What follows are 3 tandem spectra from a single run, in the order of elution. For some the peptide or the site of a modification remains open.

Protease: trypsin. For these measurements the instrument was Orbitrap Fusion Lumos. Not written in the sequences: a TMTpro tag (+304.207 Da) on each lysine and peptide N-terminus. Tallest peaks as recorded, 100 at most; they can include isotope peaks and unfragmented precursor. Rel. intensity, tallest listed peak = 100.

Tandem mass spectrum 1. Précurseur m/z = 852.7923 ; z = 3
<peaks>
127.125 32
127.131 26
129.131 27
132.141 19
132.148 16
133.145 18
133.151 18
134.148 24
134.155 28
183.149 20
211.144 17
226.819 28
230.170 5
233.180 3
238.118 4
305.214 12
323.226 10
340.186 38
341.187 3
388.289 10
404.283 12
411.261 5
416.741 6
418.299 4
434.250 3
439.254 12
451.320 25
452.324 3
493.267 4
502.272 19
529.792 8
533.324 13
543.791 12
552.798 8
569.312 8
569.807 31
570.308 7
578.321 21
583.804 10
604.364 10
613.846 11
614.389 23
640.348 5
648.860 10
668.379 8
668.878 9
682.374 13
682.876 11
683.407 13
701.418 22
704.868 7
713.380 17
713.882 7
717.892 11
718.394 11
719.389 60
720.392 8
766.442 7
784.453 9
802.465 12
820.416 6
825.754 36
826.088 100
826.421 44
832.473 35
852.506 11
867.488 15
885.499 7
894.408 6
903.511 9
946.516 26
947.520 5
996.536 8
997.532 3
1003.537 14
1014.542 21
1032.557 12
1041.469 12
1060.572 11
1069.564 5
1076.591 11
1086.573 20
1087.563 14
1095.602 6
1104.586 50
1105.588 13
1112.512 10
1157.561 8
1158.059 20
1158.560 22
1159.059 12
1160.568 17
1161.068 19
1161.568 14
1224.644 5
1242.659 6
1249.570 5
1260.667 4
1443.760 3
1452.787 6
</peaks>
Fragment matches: y1 = 451.320, y2 = 614.389, y3 = 701.418, y4 = 802.465, y5 = 903.511, y6 = 1014.542, y8 = 1242.659, y10 = 1452.787, b1 = 404.283, b2 = 533.324, b3 = 604.364, b4 = 719.389, b5 = 832.473, b6 = 946.516, b7 = 1003.537, b8 = 1104.586, b11 = 1443.760, y3-H2O = 683.407, y4-H2O = 784.453, y5-H2O = 885.499, y6-H2O = 996.536, y7-H2O = 1095.602, y8-H2O = 1224.644, y10-H2O++ = 717.892, b8-H2O = 1086.573, a8 = 1076.591, PIE internal = 340.186, PIEV internal = 439.254, whole tag = 305.214, tag reporter = 127.125, tag reporter = 127.131, tag reporter = 129.131, tag reporter = 132.141, tag reporter = 132.148, tag reporter = 133.145, tag reporter = 133.151, tag reporter = 134.148, tag reporter = 134.155, PIE internal isotope = 341.187, y1 isotope = 452.324, y10-H2O++ isotope = 718.394, b4 isotope = 720.392, b6 isotope = 947.520, y6-H2O isotope = 997.532, b8 isotope = 1105.588
Call: VEADLNGTPIEVE(-18.01)TTSYK
Est. probability: 30%
Not ruled out: VEADLNGTPIEVETT(-18.01)SYK (25%); VEADLNGTPIEVET(-18.01)TSYK (20%); VEADLNGTPIEVETTS(-18.01)YK (10%); other (15%)
The fragments leave the site open.

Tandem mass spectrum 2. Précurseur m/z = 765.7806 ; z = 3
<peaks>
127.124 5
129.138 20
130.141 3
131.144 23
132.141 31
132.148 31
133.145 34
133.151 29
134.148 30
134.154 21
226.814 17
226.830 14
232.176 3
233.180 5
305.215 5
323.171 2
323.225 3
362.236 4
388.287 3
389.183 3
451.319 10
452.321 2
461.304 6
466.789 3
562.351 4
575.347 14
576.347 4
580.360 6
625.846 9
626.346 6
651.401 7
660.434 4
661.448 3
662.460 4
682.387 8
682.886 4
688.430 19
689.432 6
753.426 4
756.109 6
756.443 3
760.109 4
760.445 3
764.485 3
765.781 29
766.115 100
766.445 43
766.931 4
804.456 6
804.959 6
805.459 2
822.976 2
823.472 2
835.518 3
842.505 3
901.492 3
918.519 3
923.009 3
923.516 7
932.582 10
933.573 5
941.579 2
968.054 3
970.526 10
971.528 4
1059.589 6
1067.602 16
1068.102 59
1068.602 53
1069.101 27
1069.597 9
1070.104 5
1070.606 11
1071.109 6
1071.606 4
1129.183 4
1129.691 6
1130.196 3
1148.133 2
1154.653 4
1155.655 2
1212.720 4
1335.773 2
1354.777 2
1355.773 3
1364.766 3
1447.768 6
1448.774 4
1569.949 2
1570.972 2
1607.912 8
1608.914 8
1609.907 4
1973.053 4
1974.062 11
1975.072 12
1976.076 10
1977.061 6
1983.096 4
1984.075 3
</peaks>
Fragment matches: none made
Call: unidentified

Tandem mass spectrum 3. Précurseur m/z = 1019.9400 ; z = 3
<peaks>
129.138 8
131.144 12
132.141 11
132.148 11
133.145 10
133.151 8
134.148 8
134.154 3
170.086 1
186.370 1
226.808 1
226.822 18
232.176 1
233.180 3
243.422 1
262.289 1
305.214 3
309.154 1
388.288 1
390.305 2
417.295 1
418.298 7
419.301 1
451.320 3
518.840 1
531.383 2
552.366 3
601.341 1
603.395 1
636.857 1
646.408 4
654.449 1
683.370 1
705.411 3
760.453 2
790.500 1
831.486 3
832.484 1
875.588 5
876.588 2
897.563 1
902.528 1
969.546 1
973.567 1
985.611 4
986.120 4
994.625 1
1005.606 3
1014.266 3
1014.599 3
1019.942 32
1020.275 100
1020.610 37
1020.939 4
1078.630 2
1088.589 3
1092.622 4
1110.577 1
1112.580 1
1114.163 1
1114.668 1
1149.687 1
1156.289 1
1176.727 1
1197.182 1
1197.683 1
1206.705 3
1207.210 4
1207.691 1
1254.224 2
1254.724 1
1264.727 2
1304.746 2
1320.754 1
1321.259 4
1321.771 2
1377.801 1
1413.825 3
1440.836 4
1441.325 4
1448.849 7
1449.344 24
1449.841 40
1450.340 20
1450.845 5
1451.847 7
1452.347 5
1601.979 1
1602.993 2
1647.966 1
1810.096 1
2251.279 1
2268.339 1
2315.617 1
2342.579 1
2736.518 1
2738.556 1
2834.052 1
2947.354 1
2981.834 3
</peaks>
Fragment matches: y1 = 451.320, y2 = 552.366, y5 = 875.588, y6++ = 654.449, y9++ = 790.500, y16++ = 1114.163, y17++ = 1149.687, y18++ = 1206.705, y20++ = 1320.754, b1 = 418.298, b2 = 531.383, b3 = 646.408, b4 = 760.453, b5 = 831.486, b6 = 902.528, b7 = 973.567, b8 = 1110.577, b18++ = 1197.182, a1 = 390.305, prec-NH3+++ = 1014.266, prec+++ = 1019.942, whole tag = 305.214, tag reporter = 129.138, tag reporter = 131.144, tag reporter = 132.141, tag reporter = 132.148, tag reporter = 133.145, tag reporter = 133.151, tag reporter = 134.148, tag reporter = 134.154, b1 isotope = 419.301, b5 isotope = 832.484, y5 isotope = 876.588, prec-NH3+++ isotope = 1014.599, prec+++ isotope = 1020.275, prec+++ 2nd isotope = 1020.610, prec+++ 3rd isotope = 1020.939, y16++ isotope = 1114.668, b18++ isotope = 1197.683, y18++ isotope = 1207.210
Call: LLDNAAADLAAISGQKPLITK with a sodium ion in place of a proton (+21.982 Da); the site is not settled
Est. probability: 90%
Not ruled out: none